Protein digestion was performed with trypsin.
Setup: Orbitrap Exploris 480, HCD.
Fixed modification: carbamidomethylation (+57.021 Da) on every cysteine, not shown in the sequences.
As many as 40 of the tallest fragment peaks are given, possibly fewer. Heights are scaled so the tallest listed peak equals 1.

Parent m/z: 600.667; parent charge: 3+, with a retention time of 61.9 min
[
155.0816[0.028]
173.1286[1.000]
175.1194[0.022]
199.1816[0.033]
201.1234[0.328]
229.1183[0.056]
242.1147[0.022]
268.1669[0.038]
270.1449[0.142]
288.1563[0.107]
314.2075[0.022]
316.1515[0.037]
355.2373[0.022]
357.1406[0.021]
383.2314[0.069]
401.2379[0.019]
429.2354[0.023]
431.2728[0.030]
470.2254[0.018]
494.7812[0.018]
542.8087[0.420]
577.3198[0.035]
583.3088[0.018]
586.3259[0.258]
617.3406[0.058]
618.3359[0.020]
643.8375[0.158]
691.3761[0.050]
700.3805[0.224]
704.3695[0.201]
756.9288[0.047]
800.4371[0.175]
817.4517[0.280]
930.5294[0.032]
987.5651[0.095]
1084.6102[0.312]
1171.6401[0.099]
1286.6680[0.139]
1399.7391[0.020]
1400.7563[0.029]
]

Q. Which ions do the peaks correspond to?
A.
m/z 155.0816: int(PG)
m/z 173.1286: a(2)
m/z 175.1194: y(1)
m/z 201.1234: b(2)
m/z 229.1183: int(ID)
m/z 242.1147: int(SPG)
m/z 268.1669: int(PGI)
m/z 270.1449: b(3)-H2O
m/z 288.1563: b(3)
m/z 314.2075: int(ISI)
m/z 316.1515: int(IDS)
m/z 357.1406: int(DSPG)
m/z 383.2314: b(4)-H2O
m/z 401.2379: b(4)
m/z 429.2354: int(SIID)
m/z 431.2728: y(3)
m/z 542.8087: y(10)++
m/z 577.3198: y(11)-H2O++
m/z 586.3259: y(11)++
m/z 617.3406: y(5)
m/z 643.8375: y(12)++
m/z 691.3761: y(13)-H2O++
m/z 700.3805: y(13)++
m/z 704.3695: y(6)
m/z 756.9288: y(14)++
m/z 800.4371: y(15)++
m/z 817.4517: y(7)
m/z 930.5294: y(8)
m/z 987.5651: y(9)
m/z 1084.6102: y(10)
m/z 1171.6401: y(11)
m/z 1286.6680: y(12)
m/z 1399.7391: y(13)

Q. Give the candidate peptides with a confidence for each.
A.
1) SISIIDSPGILSGEKQR, probability 0.99

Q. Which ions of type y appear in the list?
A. y1, y3, y5, y6, y7, y8, y9, y10, y11, y12, y13, y14 and y15.

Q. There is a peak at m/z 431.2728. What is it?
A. For m/z 431.2728, the assignment is y(3): the last 3 residues (KQR), charge 1+.

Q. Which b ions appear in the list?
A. b2, b3 and b4.